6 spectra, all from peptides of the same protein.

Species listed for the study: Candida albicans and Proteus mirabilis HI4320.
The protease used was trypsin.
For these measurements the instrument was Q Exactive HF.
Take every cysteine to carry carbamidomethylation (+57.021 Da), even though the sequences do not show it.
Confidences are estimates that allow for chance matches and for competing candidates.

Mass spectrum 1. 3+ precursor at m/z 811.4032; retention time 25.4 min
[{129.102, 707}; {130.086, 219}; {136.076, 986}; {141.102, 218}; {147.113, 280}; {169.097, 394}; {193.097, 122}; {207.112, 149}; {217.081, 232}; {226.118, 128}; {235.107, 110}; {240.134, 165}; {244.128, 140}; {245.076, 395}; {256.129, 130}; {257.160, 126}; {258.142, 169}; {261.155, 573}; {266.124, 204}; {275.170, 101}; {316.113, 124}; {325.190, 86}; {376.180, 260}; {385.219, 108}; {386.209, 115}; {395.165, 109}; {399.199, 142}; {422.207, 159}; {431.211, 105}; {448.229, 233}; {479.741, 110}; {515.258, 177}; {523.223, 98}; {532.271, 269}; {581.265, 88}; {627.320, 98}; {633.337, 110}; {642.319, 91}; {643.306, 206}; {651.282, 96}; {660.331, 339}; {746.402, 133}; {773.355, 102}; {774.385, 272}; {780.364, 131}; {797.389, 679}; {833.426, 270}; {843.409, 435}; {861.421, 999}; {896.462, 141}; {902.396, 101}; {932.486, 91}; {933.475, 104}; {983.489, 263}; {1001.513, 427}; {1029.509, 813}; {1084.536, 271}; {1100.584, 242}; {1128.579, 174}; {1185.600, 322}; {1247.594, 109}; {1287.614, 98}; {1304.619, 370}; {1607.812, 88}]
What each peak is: 147.113 is y1 +K, 275.170 is y2 +Q, 532.271 is y4 +EQ, 660.331 is y5 +Q, 797.389 is y6 +H, 399.199 is y6++, 896.462 is y7 +V, 983.489 is y8 +S, 1084.536 is y9 +T, 1247.594 is y10 +Y, 1304.619 is y11 +G, 235.107 is b2 +YA, 448.229 is b4 +GR, 774.385 is b8, 861.421 is b9 +S, 431.211 is b9++, 479.741 is b10++ +P, 1029.509 is b11 +A, 515.258 is b11++, 1128.579 is b12 +V, 1185.600 is b13 +G, 129.102 is y1-H2O, 130.086 is y1-NH3, 257.160 is y2-H2O, 258.142 is y2-NH3, 385.219 is y3-H2O, 642.319 is y5-H2O, 643.306 is y5-NH3, 780.364 is y6-NH3, 843.409 is b9-H2O, 422.207 is b9-H2O++, 207.112 is a2, 833.426 is a9, 1001.513 is a11, 1100.584 is a12, 141.102 is int(PA-CO), 169.097 is int(PA), 256.129 is int(PAS), 266.124 is int(HQ), 395.165 is int(HQE), 523.223 is int(HQEQ), 136.076 is Y immonium
Likeliest peptide: YAGRPASASPAVGYTSVHQEQQK
Assignment confidence: very strong

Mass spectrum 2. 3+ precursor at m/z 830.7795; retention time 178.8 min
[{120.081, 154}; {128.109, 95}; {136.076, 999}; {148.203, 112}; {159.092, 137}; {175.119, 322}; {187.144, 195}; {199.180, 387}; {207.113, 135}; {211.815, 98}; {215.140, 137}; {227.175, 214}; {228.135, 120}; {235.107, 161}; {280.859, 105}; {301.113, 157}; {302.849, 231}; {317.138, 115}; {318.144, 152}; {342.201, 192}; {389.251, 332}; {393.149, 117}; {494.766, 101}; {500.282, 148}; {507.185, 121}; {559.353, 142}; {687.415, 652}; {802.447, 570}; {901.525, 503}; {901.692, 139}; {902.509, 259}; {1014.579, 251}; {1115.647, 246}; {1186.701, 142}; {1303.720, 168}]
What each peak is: 175.119 is y1 +R, 389.251 is y3 +TI, 559.353 is y5 +GI, 687.415 is y6 +Q, 802.447 is y7 +D, 901.525 is y8 +V, 1014.579 is y9 +L, 1115.647 is y10 +T, 1186.701 is y11 +A, 227.175 is b2 +LL, 342.201 is b3 +D, 199.180 is a2, 187.144 is int(TL-CO), 207.113 is int(AY-CO), 215.140 is int(TL), 235.107 is int(AY), 301.113 is int(DQG), 136.076 is Y immonium, 159.092 is W immonium
Likeliest peptide: LLDWGAAETLAYATLVDQGITIR
Assignment confidence: very strong

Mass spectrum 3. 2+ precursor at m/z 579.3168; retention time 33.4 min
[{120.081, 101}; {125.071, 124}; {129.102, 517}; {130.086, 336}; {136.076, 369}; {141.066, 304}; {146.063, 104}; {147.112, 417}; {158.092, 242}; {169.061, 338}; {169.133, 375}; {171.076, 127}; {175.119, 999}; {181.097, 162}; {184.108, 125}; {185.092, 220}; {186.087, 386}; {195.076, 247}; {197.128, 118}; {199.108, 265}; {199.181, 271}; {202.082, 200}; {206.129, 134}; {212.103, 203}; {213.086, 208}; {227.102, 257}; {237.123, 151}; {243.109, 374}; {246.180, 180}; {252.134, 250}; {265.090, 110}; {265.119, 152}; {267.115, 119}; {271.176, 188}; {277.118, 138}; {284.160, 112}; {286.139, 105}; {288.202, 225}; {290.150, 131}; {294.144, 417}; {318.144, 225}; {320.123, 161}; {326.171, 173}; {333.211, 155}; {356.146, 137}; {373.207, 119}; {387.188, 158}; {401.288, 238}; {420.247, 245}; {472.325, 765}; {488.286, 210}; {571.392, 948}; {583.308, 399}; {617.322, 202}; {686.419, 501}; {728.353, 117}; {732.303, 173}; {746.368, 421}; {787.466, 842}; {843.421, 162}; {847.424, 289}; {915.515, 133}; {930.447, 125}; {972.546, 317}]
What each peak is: 175.119 is y1 +R, 288.202 is y2 +I, 401.288 is y3 +I, 472.325 is y4 +A, 571.392 is y5 +V, 686.419 is y6 +D, 787.466 is y7 +T, 972.546 is y9 +GQ, 186.087 is b2 +AN, 243.109 is b3 +G, 271.176 is y2-NH3, 169.061 is b2-NH3, 158.092 is a2, 286.139 is int(DVA), 387.188 is int(TDVA)
Likeliest peptide: ANGQTDVAIIR
Assignment confidence: very strong
Probable second peptide in the scan: EPSPEELAER, 2+, precursor 578.78. Ions: 227.102 is b2, 488.286 is y4, 617.322 is y5, 746.368 is y6, 843.421 is y7, 930.447 is y8

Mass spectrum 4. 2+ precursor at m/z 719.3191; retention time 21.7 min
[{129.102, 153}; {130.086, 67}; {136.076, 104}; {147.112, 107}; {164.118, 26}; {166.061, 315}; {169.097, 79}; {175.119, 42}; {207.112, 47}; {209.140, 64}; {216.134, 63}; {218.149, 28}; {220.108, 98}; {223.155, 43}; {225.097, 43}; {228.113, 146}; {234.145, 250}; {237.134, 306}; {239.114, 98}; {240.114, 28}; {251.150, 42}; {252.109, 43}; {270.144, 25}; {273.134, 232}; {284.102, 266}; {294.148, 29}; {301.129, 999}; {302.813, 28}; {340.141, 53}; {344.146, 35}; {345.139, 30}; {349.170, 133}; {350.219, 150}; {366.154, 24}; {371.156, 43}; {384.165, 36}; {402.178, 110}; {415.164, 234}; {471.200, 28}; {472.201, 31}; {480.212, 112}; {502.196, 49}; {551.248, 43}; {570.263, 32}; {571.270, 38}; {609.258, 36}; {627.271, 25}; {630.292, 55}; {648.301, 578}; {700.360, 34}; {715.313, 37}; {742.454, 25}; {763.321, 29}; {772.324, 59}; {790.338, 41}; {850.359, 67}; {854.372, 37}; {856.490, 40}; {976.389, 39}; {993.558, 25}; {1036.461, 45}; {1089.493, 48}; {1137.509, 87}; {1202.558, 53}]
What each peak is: 147.112 is y1 +K, 234.145 is y2 +S, 349.170 is y3 +D, 480.212 is y4 +M, 551.248 is y5 +A, 648.301 is y6 +P, 763.321 is y7 +D, 850.359 is y8 +S, 1036.461 is y10 +SV, 1137.509 is y11 +T, 301.129 is b2 +YH, 402.178 is b3 +T, 790.338 is b7, 129.102 is y1-H2O, 130.086 is y1-NH3, 216.134 is y2-H2O, 630.292 is y6-H2O, 384.165 is b3-H2O, 471.200 is b4-H2O, 570.263 is b5-H2O, 772.324 is b7-H2O, 273.134 is a2, 169.097 is int(PA), 239.114 is int(HT), 371.156 is int(SDPA), 415.164 is int(DPAM), 502.196 is int(PAMDS), 136.076 is Y immonium
Likeliest peptide: YHTSVSDPAMDSK
Assignment confidence: very strong

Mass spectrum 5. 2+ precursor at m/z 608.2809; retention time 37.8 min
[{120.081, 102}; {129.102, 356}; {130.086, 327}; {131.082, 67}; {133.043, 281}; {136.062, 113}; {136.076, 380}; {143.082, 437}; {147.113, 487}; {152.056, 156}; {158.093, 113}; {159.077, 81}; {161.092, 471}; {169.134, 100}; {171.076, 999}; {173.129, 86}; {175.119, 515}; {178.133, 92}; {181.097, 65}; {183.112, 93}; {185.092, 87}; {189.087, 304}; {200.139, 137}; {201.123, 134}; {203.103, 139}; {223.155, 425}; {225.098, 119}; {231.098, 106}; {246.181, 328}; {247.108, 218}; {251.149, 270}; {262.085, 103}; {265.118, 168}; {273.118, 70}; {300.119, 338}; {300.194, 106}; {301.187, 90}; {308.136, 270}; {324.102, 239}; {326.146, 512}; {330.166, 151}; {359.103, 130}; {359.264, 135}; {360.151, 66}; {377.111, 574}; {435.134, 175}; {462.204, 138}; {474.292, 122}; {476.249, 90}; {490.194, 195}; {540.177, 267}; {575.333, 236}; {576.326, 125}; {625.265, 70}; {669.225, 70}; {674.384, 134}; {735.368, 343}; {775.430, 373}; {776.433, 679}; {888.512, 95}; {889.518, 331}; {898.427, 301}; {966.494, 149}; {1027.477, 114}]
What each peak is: 147.113 is y1 +K, 246.181 is y2 +V, 359.264 is y3 +I, 474.292 is y4 +D, 575.333 is y5 +T, 735.368 is y6 +C, 898.427 is y7 +Y, 1027.477 is y8 +E, 189.087 is b2 +ST, 129.102 is y1-H2O, 130.086 is y1-NH3, 171.076 is b2-H2O, 300.119 is b3-H2O, 161.092 is a2, 330.166 is int(TDI), 359.103 is int(CTD-H2O), 377.111 is int(CTD), 490.194 is int(CTDI), 540.177 is int(YCTD), 133.043 is C(cam) immonium, 136.076 is Y immonium
Likeliest peptide: STEYCTDIVK
Assignment confidence: very strong

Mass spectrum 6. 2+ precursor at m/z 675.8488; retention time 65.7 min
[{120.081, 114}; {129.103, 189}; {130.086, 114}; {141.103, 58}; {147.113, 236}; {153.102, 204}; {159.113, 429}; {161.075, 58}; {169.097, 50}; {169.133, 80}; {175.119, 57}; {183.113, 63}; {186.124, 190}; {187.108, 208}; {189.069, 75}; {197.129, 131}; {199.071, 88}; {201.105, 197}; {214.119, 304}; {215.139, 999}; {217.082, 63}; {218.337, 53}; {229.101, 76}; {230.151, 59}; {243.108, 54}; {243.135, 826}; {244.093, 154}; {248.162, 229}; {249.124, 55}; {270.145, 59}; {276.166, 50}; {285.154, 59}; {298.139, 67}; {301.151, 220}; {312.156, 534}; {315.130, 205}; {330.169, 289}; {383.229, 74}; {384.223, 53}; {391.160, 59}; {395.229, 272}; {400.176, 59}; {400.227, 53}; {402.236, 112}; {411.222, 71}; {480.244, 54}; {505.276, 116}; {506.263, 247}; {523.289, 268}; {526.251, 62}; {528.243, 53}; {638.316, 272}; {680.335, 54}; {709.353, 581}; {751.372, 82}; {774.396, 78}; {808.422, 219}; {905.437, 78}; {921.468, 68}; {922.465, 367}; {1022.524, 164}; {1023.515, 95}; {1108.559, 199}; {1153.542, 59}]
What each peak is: 147.113 is y1 +K, 248.162 is y2 +T, 395.229 is y3 +F, 523.289 is y4 +Q, 638.316 is y5 +D, 709.353 is y6 +A, 808.422 is y7 +V, 922.465 is y8 +N, 1108.559 is y10 +SV, 243.135 is b2 +LE, 330.169 is b3 +S, 129.103 is y1-H2O, 130.086 is y1-NH3, 230.151 is y2-H2O, 505.276 is y4-H2O, 506.263 is y4-NH3, 905.437 is y8-NH3, 312.156 is b3-H2O, 411.222 is b4-H2O, 526.251 is b5-NH3, 215.139 is a2, 159.113 is int(SV-CO), 169.097 is int(SV-H2O), 186.124 is int(VN-CO), 187.108 is int(SV), 199.071 is int(ES-H2O), 214.119 is int(VN), 217.082 is int(ES), 244.093 is int(DQ), 249.124 is int(FT), 285.154 is int(NVA), 301.151 is int(SVN), 315.130 is int(ADQ), 384.223 is int(VNVA), 391.160 is int(DQF), 120.081 is F immonium
Likeliest peptide: LESVNVADQFTK
Assignment confidence: very strong

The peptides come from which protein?
2-oxoglutarate dehydrogenase E1 component (sucA, B4ESQ9, Proteus mirabilis).

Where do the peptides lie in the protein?
YHTSVSDPAMDSK (75-87), LESVNVADQFTK (187-198), STEYCTDIVK (405-414), LLDWGAAETLAYATLVDQGITIR (591-613), ANGQTDVAIIR (835-845), YAGRPASASPAVGYTSVHQEQQK (902-924).

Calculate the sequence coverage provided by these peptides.
92 of 934 residues (10%).